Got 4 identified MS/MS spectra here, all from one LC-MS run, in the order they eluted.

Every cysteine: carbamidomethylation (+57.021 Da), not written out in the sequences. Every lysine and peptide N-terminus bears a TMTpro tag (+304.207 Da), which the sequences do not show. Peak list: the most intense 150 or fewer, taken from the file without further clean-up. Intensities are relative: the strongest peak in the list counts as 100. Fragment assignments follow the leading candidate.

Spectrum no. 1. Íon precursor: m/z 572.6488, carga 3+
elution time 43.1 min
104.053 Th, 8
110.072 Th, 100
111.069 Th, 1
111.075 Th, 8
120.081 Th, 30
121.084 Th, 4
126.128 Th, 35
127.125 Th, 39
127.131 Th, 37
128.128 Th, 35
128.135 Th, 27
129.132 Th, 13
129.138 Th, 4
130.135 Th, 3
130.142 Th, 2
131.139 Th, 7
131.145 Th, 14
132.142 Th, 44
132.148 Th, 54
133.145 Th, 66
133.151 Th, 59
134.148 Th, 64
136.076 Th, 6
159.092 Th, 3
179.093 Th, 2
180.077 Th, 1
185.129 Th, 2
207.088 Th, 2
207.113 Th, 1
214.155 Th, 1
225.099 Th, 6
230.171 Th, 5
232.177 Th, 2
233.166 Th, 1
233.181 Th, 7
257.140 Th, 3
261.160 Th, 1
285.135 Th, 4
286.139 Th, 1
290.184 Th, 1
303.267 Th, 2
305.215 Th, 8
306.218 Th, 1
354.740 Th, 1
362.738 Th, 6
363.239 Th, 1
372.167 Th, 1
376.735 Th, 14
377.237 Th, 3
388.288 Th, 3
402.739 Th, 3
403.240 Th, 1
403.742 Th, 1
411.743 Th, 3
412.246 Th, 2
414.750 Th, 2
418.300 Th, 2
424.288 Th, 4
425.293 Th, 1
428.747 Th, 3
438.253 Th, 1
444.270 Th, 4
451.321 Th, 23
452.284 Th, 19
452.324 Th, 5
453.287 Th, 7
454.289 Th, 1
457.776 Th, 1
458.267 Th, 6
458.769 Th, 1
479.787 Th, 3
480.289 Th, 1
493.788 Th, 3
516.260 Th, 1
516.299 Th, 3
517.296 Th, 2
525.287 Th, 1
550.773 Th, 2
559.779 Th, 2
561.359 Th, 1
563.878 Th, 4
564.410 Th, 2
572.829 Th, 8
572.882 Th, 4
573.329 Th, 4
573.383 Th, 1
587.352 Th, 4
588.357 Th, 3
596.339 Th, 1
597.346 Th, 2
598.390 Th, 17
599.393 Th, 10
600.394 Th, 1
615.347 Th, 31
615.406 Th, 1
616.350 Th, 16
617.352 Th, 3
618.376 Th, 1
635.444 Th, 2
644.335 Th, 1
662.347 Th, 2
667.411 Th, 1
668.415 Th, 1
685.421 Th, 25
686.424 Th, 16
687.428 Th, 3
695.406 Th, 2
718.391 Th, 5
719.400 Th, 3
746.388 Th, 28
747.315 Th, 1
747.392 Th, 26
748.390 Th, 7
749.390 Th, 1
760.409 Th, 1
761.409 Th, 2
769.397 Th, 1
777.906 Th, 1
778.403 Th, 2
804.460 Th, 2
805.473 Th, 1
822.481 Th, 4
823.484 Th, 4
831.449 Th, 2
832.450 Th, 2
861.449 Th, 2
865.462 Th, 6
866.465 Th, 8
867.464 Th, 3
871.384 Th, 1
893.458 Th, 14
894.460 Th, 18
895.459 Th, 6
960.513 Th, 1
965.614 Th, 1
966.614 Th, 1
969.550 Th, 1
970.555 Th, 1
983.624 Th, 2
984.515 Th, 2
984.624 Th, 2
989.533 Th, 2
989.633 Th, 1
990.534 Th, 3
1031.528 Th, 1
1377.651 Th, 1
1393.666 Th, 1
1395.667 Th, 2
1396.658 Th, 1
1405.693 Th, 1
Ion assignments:
mz,ion
110.072,H immonium
133.145,reporter ion
134.148,reporter ion
133.151,reporter ion
132.148,reporter ion
132.142,reporter ion
127.125,reporter ion
127.131,reporter ion
128.128,reporter ion
126.128,reporter ion
615.347,b_2
120.081,F immonium
746.388,b_3
128.135,reporter ion
747.392,b_3 13C
685.421,y_3
451.321,y_1
452.284,b_1
894.460,b_4 13C
598.390,y_2
616.350,b_2 13C
686.424,y_3 13C
893.458,b_4
131.145,reporter ion
129.132,reporter ion
599.393,y_2 13C
111.075,H immonium 13C
104.053,M immonium
866.465,a_4 13C
305.215,tag ion
453.287,b_1 13C
748.390,b_3 13C2
131.139,reporter ion
865.462,a_4
895.459,b_4 13C2
136.076,Y immonium
225.099,HS internal
718.391,a_3
452.324,y_1 13C
129.138,reporter ion
587.352,a_2
121.084,F immonium 13C
823.484,y_4 13C
822.481,y_4
424.288,a_1
285.135,FH internal
617.352,b_2 13C2
719.400,a_3 13C
687.428,y_3 13C2
411.743,y_4^2
257.140,FH-CO internal
130.135,reporter ion
402.739,y_4-H2O^2
867.464,a_4 13C2
588.357,a_2 13C
412.246,y_4^2 13C
130.142,reporter ion
207.088,HS-H2O internal
667.411,y_3-H2O
372.167,FHS internal
749.390,b_3 13C3
403.240,y_4-H2O^2 13C
286.139,FH internal 13C
425.293,a_1 13C
668.415,y_3-H2O 13C
969.550,y_5
454.289,b_1 13C2
600.394,y_2 13C2
403.742,y_4-H2O^2 13C2
970.555,y_5 13C
306.218,tag ion 13C
Top hit: FYMFHSFK at M+1 (confident, 99%)
Modified residues: only the fixed ones

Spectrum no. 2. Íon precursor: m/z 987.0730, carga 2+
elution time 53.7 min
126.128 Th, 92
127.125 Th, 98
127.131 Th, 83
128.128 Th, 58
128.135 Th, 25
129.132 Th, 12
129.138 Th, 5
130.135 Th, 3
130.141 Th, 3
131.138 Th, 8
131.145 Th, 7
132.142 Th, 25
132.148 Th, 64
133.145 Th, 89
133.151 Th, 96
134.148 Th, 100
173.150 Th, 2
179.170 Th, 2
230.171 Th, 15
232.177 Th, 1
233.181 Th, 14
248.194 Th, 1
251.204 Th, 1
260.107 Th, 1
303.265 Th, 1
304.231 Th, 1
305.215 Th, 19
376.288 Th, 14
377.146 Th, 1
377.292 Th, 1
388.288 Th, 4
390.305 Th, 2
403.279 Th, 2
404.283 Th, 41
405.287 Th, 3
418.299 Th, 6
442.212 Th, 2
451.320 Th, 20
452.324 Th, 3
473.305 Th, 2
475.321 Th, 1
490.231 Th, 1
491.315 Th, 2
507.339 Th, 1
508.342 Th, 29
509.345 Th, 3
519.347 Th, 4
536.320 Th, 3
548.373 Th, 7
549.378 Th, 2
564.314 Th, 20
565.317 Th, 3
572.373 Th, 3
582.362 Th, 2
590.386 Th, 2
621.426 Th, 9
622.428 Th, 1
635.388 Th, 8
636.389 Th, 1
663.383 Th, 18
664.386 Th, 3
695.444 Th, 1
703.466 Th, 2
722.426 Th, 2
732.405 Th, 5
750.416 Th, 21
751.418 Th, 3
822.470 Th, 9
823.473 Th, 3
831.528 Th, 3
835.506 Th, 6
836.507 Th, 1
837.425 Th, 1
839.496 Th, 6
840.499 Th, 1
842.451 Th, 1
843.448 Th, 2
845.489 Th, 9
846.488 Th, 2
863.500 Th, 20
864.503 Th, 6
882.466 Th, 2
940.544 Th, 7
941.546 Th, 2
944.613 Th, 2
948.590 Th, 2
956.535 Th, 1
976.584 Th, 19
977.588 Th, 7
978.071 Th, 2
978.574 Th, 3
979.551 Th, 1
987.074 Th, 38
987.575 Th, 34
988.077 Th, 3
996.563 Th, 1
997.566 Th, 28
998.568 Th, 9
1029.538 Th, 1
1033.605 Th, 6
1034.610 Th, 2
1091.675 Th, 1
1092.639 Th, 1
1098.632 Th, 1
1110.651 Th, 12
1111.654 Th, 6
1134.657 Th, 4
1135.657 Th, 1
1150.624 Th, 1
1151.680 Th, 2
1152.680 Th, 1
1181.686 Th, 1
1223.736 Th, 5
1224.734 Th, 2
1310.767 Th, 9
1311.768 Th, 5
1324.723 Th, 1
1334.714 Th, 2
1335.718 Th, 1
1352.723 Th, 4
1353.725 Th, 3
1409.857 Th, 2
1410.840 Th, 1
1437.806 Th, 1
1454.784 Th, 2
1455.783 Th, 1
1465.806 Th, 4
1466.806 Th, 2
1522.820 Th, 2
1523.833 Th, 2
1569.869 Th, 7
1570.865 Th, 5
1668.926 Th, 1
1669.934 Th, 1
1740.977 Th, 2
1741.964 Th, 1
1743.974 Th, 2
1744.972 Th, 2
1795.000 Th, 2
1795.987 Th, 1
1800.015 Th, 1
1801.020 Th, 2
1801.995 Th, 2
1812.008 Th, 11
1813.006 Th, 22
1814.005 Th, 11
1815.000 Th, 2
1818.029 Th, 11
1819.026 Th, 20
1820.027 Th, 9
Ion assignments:
mz,ion
134.148,reporter ion
127.125,reporter ion
133.151,reporter ion
126.128,reporter ion
133.145,reporter ion
127.131,reporter ion
132.148,reporter ion
128.128,reporter ion
404.283,b_1
987.074,p^2
987.575,p^2 13C
508.342,y_2
997.566,y_6
128.135,reporter ion
132.142,reporter ion
750.416,b_4
863.500,b_5
451.320,y_1
564.314,b_2
976.584,b_6
305.215,tag ion
663.383,b_3
376.288,a_1
129.132,reporter ion
1110.651,y_7
998.568,y_6 13C
822.470,y_4-NH3
621.426,y_3
845.489,b_5-H2O
1310.767,y_9
131.138,reporter ion
635.388,a_3
940.544,y_5
977.588,b_6 13C
1569.869,y_11
131.145,reporter ion
1033.605,b_7
839.496,y_4
1111.654,y_7 13C
864.503,b_5 13C
835.506,a_5
129.138,reporter ion
1311.768,y_9 13C
1223.736,y_8
1570.865,y_11 13C
732.405,b_4-H2O
1465.806,b_10
1352.723,b_9
1134.657,b_8
536.320,a_2
751.418,b_4 13C
664.386,b_3 13C
405.287,b_1 13C
509.345,y_2 13C
565.317,b_2 13C
130.135,reporter ion
988.077,p^2 13C2
1353.725,b_9 13C
130.141,reporter ion
978.574,p-H2O^2 13C
452.324,y_1 13C
823.473,y_4-NH3 13C
1224.734,y_8 13C
1334.714,b_9-H2O
978.071,p-H2O^2
941.546,y_5 13C
846.488,b_5-H2O 13C
948.590,a_6
1466.806,b_10 13C
1522.820,b_11
491.315,y_2-NH3
1034.610,b_7 13C
1523.833,b_11 13C
636.389,a_3 13C
979.551,y_6-H2O
622.428,y_3 13C
377.146,GTW[Dioxidation] internal
1437.806,a_10
836.507,a_5 13C
260.107,CV internal
490.231,LGTW[Dioxidation] internal
1135.657,b_8 13C
1324.723,a_9
377.292,a_1 13C
1335.718,b_9-H2O 13C
840.499,y_4 13C
1092.639,y_7-H2O
Top hit: VCVSLLGTW[Dioxidation]IGK (probable, 90%)
Modified residues: dioxidation on W9

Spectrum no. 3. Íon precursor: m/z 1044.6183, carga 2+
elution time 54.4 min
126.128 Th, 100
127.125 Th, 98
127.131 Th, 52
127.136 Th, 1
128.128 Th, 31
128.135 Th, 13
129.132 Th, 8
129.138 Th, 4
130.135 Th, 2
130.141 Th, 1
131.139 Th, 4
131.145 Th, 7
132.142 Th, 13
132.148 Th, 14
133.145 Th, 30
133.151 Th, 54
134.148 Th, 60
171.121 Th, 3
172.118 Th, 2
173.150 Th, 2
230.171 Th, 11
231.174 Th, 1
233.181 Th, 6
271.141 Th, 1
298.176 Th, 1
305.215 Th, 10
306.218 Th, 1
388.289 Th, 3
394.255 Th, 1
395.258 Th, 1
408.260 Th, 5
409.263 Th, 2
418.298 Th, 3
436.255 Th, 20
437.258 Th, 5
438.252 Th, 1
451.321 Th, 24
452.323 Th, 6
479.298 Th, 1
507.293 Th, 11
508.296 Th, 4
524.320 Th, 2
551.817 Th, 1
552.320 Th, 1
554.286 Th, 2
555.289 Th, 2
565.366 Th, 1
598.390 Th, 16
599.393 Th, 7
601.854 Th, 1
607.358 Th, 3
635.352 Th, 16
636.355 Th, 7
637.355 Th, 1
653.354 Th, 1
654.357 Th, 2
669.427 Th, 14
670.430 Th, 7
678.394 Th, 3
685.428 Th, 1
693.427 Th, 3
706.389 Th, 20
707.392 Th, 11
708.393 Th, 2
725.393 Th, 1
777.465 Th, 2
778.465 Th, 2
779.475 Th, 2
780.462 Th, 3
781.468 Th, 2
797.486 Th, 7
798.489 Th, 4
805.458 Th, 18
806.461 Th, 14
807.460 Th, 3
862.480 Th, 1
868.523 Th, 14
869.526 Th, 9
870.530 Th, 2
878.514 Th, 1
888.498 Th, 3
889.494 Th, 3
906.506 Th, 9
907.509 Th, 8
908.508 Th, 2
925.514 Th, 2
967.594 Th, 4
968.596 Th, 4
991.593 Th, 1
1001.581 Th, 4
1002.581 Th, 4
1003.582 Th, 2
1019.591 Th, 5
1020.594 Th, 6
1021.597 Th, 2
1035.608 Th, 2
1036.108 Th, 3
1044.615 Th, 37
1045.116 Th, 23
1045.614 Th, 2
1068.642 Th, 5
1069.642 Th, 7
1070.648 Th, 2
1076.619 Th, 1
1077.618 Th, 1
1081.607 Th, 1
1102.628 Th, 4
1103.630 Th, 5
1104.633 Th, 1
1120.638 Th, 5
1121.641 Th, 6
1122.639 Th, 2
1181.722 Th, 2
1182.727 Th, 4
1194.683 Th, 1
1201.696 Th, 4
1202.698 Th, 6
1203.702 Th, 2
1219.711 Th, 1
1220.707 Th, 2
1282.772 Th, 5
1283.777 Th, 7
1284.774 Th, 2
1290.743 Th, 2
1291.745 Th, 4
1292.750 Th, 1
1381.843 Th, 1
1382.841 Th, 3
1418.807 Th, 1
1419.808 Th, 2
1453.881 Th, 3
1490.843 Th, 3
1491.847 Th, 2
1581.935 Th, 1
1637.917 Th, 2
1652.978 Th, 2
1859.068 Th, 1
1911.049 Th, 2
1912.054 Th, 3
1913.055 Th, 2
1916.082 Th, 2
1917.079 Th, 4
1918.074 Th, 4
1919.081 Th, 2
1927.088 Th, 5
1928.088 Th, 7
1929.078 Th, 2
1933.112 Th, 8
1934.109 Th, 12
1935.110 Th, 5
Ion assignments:
mz,ion
126.128,reporter ion
127.125,reporter ion
134.148,reporter ion
133.151,reporter ion
127.131,reporter ion
128.128,reporter ion
133.145,reporter ion
451.321,y_1
436.255,b_1
706.389,b_4
805.458,b_5
598.390,y_2
635.352,b_3
669.427,y_3
806.461,b_5 13C
132.148,reporter ion
868.523,y_5
132.142,reporter ion
128.135,reporter ion
507.293,b_2
707.392,b_4 13C
305.215,tag ion
869.526,y_5 13C
906.506,b_6
129.132,reporter ion
907.509,b_6 13C
131.145,reporter ion
1069.642,y_7 13C
1283.777,y_9 13C
797.486,y_4
636.355,b_3 13C
670.430,y_3 13C
599.393,y_2 13C
1202.698,b_9-H2O 13C
1121.641,b_8 13C
1020.594,b_7 13C
452.323,y_1 13C
1068.642,y_7
408.260,a_1
1103.630,b_8-H2O 13C
1120.638,b_8
437.258,b_1 13C
1282.772,y_9
1019.591,b_7
1291.745,b_10 13C
798.489,y_4 13C
967.594,y_6
1102.628,b_8-H2O
1201.696,b_9-H2O
131.139,reporter ion
508.296,b_2 13C
1002.581,b_7-H2O 13C
1001.581,b_7-H2O
1182.727,y_8 13C
968.596,y_6 13C
129.138,reporter ion
780.462,y_4-NH3
607.358,a_3
1036.108,p-NH3^2 13C
889.494,b_6-H2O 13C
1382.841,y_10 13C
807.460,b_5 13C2
888.498,b_6-H2O
678.394,a_4
1203.702,b_9-H2O 13C2
777.465,a_5
1419.808,b_11 13C
708.393,b_4 13C2
1290.743,b_10
1181.722,y_8
1122.639,b_8 13C2
781.468,y_4-NH3 13C
1035.608,p-NH3^2
1284.774,y_9 13C2
130.135,reporter ion
908.508,b_6 13C2
1021.597,b_7 13C2
1220.707,b_9 13C
778.465,a_5 13C
1070.648,y_7 13C2
779.475,y_4-H2O
870.530,y_5 13C2
1003.582,b_7-H2O 13C2
409.263,a_1 13C
1104.633,b_8-H2O 13C2
127.136,reporter ion
1219.711,b_9
637.355,b_3 13C2
1418.807,b_11
479.298,a_2
878.514,a_6
1292.750,b_10 13C2
991.593,a_7
306.218,tag ion 13C
130.141,reporter ion
1381.843,y_10
271.141,AQA internal
Top hit: MAQAVTLTVAQAFK at M+1 (confident, 99%)
Modified residues: only the fixed ones

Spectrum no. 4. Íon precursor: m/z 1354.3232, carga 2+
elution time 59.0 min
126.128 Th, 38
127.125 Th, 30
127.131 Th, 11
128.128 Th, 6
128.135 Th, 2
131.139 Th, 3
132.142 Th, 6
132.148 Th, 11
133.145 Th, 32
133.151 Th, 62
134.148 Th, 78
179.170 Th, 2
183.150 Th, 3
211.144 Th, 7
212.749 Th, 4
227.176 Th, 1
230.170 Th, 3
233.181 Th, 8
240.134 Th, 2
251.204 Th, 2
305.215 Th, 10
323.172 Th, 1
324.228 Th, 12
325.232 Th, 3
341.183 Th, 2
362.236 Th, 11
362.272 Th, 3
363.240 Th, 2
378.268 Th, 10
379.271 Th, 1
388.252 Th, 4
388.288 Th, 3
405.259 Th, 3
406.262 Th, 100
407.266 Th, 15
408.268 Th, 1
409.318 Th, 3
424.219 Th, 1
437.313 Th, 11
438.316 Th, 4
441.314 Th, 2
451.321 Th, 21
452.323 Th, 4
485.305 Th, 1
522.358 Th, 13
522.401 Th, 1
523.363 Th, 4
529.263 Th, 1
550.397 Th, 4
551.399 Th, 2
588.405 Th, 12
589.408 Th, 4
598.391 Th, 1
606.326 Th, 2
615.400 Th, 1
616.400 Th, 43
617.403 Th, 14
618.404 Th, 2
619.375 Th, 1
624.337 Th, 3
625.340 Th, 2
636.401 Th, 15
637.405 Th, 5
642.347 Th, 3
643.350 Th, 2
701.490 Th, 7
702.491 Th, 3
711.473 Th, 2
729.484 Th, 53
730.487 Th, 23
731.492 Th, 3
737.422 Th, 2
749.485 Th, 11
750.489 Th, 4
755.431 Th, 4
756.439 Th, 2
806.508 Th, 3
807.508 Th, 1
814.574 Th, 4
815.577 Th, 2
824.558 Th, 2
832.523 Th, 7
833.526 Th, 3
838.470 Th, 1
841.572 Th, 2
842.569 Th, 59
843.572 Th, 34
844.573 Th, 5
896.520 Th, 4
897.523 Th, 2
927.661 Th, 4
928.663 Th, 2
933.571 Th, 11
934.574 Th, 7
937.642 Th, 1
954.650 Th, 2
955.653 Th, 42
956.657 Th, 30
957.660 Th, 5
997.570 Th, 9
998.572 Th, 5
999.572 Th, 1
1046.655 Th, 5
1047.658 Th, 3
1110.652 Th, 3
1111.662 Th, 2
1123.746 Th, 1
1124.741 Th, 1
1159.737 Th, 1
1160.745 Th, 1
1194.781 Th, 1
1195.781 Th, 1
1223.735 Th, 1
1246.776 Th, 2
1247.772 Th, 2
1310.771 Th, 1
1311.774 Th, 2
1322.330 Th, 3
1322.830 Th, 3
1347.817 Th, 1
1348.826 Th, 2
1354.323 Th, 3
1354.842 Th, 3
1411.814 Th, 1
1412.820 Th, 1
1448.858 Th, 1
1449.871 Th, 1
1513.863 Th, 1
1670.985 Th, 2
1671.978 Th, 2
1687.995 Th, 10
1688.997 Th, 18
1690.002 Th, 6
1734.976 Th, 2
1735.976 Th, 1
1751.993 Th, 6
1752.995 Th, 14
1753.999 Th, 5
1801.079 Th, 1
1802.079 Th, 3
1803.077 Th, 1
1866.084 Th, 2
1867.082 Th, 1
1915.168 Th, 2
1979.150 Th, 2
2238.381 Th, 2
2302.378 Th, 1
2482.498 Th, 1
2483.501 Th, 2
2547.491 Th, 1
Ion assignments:
mz,ion
406.262,b_1
134.148,reporter ion
133.151,reporter ion
842.569,b_5
729.484,b_4
616.400,b_3
955.653,b_6
126.128,reporter ion
843.572,b_5 13C
133.145,reporter ion
956.657,b_6 13C
127.125,reporter ion
730.487,b_4 13C
451.321,y_1
1688.997,y_14-CH4SO 13C
636.401,y_3
407.266,b_1 13C
617.403,b_3 13C
1752.995,y_14 13C
522.358,y_2
324.228,PII internal
588.405,a_3
933.571,y_6-CH4SO
437.313,PIII internal
127.131,reporter ion
749.485,y_4
132.148,reporter ion
1687.995,y_14-CH4SO
378.268,a_1
305.215,tag ion
997.570,y_6
934.574,y_6-CH4SO 13C
701.490,a_4
211.144,PI internal
832.523,y_5-CH4SO
128.128,reporter ion
1690.002,y_14-CH4SO 13C2
132.142,reporter ion
1751.993,y_14
998.572,y_6 13C
1753.999,y_14 13C2
637.405,y_3 13C
844.573,b_5 13C2
957.660,b_6 13C2
1046.655,y_7-CH4SO
452.323,y_1 13C
589.408,a_3 13C
814.574,a_5
438.316,PIII internal 13C
750.489,y_4 13C
550.397,PIIII internal
927.661,a_6
896.520,y_5
523.363,y_2 13C
1802.079,y_15-CH4SO 13C
1110.652,y_7
183.150,PI-CO internal
702.491,a_4 13C
131.139,reporter ion
833.526,y_5-CH4SO 13C
731.492,b_4 13C2
1047.658,y_7-CH4SO 13C
325.232,PII internal 13C
815.577,a_5 13C
824.558,b_5-H2O
897.523,y_5 13C
928.663,a_6 13C
128.135,reporter ion
1111.662,y_7 13C
1246.776,y_9-CH4SO
240.134,PAA internal
711.473,b_4-H2O
1247.772,y_9-CH4SO 13C
1348.826,y_10-CH4SO 13C
341.183,PAAT internal
618.404,b_3 13C2
551.399,PIIII internal 13C
1734.976,y_14-NH3
1311.774,y_9 13C
1310.771,y_9
1347.817,y_10-CH4SO
1735.976,y_14-NH3 13C
1195.781,b_9 13C
1223.735,y_8
1123.746,b_8
1159.737,y_8-CH4SO
1411.814,y_10
1448.858,y_11-CH4SO
999.572,y_6 13C2
379.271,a_1 13C
227.176,II internal
1449.871,y_11-CH4SO 13C
598.391,b_3-H2O
1124.741,b_8 13C
619.375,y_3-NH3
1194.781,b_9
1412.820,y_10 13C
529.263,PAATTS internal
937.642,b_6-H2O
1160.745,y_8-CH4SO 13C
485.305,b_2-H2O
1803.077,y_15-CH4SO 13C2
1801.079,y_15-CH4SO
408.268,b_1 13C2
Top hit: TPIIIIPAATTSLITM[Oxidation]LNAK at M+1 (confident, 99%)
Modified residues: oxidation on M16

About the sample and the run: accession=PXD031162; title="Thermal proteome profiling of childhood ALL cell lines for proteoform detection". organism=Homo sapiens. The sample: material: cells; health: childhood B cell precursor acute lymphoblastic leukemia; extract: soluble protein after heat treatment; fraction: 56. Proteins were digested with trypsin. Data were collected with HCD fragmentation on Q Exactive HF.